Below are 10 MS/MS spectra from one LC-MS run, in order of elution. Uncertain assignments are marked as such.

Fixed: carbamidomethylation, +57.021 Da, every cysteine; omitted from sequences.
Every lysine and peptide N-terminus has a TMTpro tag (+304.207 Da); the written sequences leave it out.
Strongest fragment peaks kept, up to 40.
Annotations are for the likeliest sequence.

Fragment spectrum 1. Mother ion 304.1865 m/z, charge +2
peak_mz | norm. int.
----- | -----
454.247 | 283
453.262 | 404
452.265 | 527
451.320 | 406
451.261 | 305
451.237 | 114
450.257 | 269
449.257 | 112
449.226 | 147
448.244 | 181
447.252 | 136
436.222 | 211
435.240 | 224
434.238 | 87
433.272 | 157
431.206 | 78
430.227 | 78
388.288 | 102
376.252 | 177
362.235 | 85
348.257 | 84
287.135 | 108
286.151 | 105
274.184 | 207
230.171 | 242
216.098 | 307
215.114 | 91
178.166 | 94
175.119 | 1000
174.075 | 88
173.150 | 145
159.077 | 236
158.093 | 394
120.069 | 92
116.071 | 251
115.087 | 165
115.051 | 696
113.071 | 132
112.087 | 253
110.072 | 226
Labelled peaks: nothing assigned
Suggested sequence: unidentified
Neutral mass: 606.358 Da

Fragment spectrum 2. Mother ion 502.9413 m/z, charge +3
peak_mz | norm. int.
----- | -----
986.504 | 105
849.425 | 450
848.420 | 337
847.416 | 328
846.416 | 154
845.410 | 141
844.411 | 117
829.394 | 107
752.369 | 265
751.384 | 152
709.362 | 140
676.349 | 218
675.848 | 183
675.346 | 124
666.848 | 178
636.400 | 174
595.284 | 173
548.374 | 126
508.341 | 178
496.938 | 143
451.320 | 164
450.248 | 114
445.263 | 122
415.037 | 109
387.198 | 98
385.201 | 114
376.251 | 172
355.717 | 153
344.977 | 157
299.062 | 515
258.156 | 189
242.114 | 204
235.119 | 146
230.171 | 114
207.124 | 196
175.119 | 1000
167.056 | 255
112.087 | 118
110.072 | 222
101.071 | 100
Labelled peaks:
  101.07 immonium Q
  110.07 immonium H
  112.09 immonium R-NH3
  175.12 y1
  376.25 b1
  385.20 y6^2
  387.20 y3
  496.94 precursor-H2O^3
  595.28 int(PERPD)
  666.85 b9^2
  751.38 y6-H2O
  752.37 y6-NH3
Suggested sequence: AQPHPERPDR, more likely than not, 70%
Neutral mass: 1505.802 Da

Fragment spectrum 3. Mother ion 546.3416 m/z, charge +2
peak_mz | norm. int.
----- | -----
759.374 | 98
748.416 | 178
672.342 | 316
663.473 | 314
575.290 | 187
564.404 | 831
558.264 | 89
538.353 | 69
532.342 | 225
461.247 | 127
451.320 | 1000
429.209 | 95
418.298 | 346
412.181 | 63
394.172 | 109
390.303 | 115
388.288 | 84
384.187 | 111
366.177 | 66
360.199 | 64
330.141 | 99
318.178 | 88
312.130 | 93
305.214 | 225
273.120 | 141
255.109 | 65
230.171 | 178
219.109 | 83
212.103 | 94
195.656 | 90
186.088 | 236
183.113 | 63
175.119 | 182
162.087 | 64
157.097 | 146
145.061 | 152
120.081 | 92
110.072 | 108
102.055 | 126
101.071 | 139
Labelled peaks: nothing assigned
Suggested sequence: unassigned
Neutral mass: 1090.669 Da

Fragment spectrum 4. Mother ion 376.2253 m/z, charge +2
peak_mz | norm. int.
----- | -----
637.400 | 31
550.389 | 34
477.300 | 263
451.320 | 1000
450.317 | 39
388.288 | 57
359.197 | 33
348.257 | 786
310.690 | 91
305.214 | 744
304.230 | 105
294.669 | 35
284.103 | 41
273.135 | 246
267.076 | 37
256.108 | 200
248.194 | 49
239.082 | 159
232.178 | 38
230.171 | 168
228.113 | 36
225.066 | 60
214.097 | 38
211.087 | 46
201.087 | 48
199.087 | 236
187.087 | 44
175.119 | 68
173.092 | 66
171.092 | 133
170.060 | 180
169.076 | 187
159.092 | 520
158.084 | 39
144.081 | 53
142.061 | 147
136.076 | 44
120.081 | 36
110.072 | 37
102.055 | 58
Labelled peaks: nothing assigned
Suggested sequence: unknown
Neutral mass: 750.436 Da

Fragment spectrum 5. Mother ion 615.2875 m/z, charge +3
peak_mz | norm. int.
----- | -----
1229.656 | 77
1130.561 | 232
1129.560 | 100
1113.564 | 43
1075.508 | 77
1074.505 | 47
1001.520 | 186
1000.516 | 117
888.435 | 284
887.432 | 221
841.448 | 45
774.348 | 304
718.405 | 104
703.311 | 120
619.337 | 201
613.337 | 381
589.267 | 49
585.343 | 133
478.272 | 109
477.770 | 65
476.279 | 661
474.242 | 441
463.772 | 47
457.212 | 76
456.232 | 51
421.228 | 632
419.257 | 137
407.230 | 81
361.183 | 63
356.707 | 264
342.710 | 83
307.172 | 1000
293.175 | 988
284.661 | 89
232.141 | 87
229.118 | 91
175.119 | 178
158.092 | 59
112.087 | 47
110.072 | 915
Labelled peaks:
  112.09 immonium R-NH3
  158.09 y1-NH3
  175.12 y1
  232.14 y2
  619.34 b4
  718.41 b5
Suggested sequence: AGADVVSPSDM[Oxidation]M[Oxidation]DGR, highly likely, 90%
Explained intensity: 8%; Neutral mass: 1842.841 Da; Order not fixed by the main ion series: A1-D4, V6-D13
Looks chimeric with: NGHVEIIANDQGNR/3 at m/z 614.32, with y4 474.24, b2 476.28, y5 589.27, b3 613.34, y6 703.31, y7 774.35, b5 841.45, y8 887.43, y9 1000.52, y10 1129.56

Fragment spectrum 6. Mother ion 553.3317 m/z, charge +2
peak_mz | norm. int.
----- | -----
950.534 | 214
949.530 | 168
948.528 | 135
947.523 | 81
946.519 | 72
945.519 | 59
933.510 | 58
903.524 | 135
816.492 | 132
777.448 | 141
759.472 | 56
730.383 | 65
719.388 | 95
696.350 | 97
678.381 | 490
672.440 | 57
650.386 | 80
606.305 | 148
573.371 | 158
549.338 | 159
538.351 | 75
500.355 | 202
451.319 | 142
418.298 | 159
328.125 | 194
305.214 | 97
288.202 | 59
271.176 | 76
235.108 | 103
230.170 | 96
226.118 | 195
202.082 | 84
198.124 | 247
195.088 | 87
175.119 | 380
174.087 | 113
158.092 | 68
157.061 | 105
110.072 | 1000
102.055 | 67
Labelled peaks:
  102.06 immonium E
  158.09 y1-NH3
  175.12 y1
  271.18 y2-NH3
  288.20 y2
  305.21 whole tag
  500.36 y4
  606.31 b3
  719.39 b4
Suggested sequence: GEDIVLR, more likely than not, 75%
Neutral mass: 1104.649 Da

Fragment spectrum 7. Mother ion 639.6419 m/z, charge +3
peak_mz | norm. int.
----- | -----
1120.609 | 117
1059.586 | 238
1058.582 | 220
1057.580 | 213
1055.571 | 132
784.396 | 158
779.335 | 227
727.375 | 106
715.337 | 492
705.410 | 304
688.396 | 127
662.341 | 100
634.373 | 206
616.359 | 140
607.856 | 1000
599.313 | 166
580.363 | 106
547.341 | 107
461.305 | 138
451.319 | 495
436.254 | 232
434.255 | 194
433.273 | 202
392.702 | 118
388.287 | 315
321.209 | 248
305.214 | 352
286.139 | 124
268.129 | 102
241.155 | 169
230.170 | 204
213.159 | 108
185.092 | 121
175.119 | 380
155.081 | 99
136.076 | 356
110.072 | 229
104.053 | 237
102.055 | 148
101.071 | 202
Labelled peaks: nothing assigned
Suggested sequence: unassigned
Neutral mass: 1915.904 Da

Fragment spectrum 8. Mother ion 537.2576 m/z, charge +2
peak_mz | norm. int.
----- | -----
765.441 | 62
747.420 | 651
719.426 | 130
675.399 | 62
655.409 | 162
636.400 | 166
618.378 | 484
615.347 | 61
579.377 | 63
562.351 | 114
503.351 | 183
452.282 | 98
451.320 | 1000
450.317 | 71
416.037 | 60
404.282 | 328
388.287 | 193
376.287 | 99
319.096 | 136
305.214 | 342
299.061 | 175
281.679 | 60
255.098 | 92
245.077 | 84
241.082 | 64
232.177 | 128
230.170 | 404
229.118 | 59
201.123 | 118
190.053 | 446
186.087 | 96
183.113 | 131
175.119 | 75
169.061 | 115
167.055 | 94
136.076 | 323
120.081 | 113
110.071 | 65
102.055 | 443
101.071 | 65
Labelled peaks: nothing assigned
Suggested sequence: not identified
Neutral mass: 1072.501 Da

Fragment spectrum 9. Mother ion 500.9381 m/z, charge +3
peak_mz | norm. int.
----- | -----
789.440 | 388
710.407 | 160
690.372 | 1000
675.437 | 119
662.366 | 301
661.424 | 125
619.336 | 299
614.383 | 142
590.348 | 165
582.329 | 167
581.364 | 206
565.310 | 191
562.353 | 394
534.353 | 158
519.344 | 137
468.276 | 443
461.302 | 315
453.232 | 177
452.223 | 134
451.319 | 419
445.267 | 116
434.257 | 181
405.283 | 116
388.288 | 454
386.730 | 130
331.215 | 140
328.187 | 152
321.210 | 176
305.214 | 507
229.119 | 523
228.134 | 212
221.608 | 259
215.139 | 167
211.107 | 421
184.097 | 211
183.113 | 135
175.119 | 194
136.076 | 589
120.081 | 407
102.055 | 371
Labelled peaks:
  102.06 immonium E
  136.08 immonium Y
  175.12 y1
  305.21 whole tag
  452.22 y3
  468.28 b1
  565.31 y4
  581.36 b2
  662.37 y5
  710.41 b3
Suggested sequence: YIEEPLYNR, highly likely, 90%
Explained intensity: 28%; Neutral mass: 1499.792 Da; Order not fixed by the main ion series: Y7-N8

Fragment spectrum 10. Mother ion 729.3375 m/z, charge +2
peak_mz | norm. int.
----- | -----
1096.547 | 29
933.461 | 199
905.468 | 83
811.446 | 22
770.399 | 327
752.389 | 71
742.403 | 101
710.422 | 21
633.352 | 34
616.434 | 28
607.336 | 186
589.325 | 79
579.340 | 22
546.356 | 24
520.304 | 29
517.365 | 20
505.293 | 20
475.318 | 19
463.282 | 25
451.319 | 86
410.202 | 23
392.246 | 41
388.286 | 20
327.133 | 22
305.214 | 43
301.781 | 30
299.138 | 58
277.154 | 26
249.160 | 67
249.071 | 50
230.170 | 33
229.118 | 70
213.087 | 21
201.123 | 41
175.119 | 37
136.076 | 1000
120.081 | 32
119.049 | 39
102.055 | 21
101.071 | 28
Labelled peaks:
  136.08 immonium Y
  201.12 int(LD-CO)
  229.12 int(LD)
  249.07 y2
  249.16 int(YL-CO)
  277.15 int(YL)
  299.14 int(YY-CO)
  305.21 whole tag
  327.13 int(YY)
  392.25 b1
  463.28 b2
  520.30 b3
  579.34 a4
  589.33 b4-H2O
  607.34 b4
  742.40 a5
  752.39 b5-H2O
  770.40 b5
  905.47 a6
  933.46 b6
Suggested sequence: SAGSYYYLDD, highly likely, 90%
Explained intensity: 81%; Neutral mass: 1456.660 Da; Order not fixed by the main ion series: Y7-L8

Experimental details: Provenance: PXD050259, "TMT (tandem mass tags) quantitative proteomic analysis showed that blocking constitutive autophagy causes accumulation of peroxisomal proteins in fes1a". In terms of species, the sample is from Arabidopsis thaliana. Sample details: material: seedlings; medium: MS solid medium. Protease: trypsin. Mass spectrometer: Q Exactive HF. Fragmentation method: HCD.